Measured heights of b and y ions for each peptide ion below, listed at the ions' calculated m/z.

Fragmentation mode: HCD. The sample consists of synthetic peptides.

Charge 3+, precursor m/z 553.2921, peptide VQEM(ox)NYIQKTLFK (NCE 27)
147.113	519	y1
228.134	879	b2
294.181	490	y2
357.177	190	b3
407.265	220	y3
504.212	340	b4
508.313	599	y4
577.832	130	y9(2+)
651.350	260	y10(2+)
682.848	80	b11(2+)
715.871	999	y11(2+)
779.900	559	y12(2+)
1154.657	260	y9

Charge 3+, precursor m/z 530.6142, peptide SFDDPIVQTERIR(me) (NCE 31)
189.135	40	y1
235.108	100	b2
350.135	30	b3
408.738	20	y6(2+)
458.272	30	y7(2+)
465.162	10	b4
514.814	40	y8(2+)
563.341	999	y9(2+)
620.854	240	y10(2+)
678.367	759	y11(2+)
751.902	20	y12(2+)
816.469	10	y6

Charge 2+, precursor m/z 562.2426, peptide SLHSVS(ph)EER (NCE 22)
175.119	130	y1
304.162	110	y2
338.182	240	b3
425.214	70	b4
433.204	50	y3
462.185	999	y7(2+)
518.727	50	y8(2+)
600.203	90	y4
786.303	250	y6
923.362	110	y7
949.366	50	b8

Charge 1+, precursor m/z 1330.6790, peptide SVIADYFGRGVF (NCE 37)
166.086	30	y1
187.108	360	b2
300.192	340	b3
371.229	110	b4
478.277	80	y4
486.256	190	b5
535.299	110	y5
649.319	80	b6
682.367	120	y6
845.430	999	y7
1009.510	190	b9
1066.532	70	b10
1165.600	40	b11

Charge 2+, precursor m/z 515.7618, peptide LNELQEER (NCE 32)
175.119	160	y1
228.134	490	b2
281.135	10	y4(2+)
304.162	260	y2
337.677	10	y5(2+)
357.177	320	b3
433.204	320	y3
459.220	10	y7(2+)
470.261	20	b4
561.263	889	y4
674.347	729	y5
803.389	999	y6
917.432	609	y7

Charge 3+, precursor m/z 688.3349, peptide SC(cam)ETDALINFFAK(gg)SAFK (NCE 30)
147.113	160	y1
248.070	729	b2
294.181	170	y2
365.218	90	y3
377.113	210	b3
452.250	390	y4
456.751	150	y7(2+)
478.160	80	b4
587.306	110	y9(2+)
593.187	100	b5
643.848	60	y10(2+)
664.224	370	b6
694.388	400	y5
700.390	30	y11(2+)
735.909	80	y12(2+)
765.425	939	y6
777.308	599	b7
793.422	40	y13(2+)
843.946	90	y14(2+)
890.392	150	b8
908.467	100	y15(2+)
912.494	999	y7
1004.435	110	b9
1059.562	490	y8
1151.504	40	b10
1173.605	819	y9
1286.689	230	y10
1399.773	50	y11

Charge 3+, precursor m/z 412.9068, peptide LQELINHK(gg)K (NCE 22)
147.113	30	y1
242.150	200	b2
263.658	10	y3(2+)
320.680	30	y4(2+)
371.193	40	b3
377.222	60	y5(2+)
389.251	40	y2
433.764	120	y6(2+)
484.277	20	b4
498.285	999	y7(2+)
526.310	50	y3
562.315	529	y8(2+)
640.353	80	y4
753.437	40	y5
866.521	10	y6